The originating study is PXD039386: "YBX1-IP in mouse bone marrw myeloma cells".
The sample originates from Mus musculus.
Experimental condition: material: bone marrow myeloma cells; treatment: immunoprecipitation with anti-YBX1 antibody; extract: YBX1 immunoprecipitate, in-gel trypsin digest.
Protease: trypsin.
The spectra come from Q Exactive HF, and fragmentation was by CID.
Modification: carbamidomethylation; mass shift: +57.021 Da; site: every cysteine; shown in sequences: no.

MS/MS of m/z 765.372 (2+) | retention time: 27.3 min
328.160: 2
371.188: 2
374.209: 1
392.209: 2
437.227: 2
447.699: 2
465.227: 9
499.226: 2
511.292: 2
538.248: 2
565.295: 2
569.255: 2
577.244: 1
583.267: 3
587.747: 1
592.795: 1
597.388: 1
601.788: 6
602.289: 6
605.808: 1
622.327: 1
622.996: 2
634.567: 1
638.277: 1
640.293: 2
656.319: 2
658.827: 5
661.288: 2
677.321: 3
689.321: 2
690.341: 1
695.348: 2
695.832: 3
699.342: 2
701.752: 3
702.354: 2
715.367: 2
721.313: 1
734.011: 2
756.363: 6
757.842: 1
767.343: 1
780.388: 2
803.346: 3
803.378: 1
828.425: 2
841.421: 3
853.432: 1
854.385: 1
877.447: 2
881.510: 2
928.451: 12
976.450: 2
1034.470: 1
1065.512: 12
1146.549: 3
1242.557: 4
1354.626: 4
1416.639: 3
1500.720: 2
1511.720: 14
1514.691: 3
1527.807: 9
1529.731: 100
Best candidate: (fo)-IWHHSFYNELR (fair)
Peaks accounted for: 841.421: y6, 928.451: y7, 1065.512: y8, 601.788: y9^2, 328.160: b2, 465.227: b3, 602.289: b4, 689.321: b5, 1242.557: b9, 677.321: y5-NH3, 592.795: y9-H2O^2, 437.227: a3, 756.363: prec-H2O^2, 1529.731: prec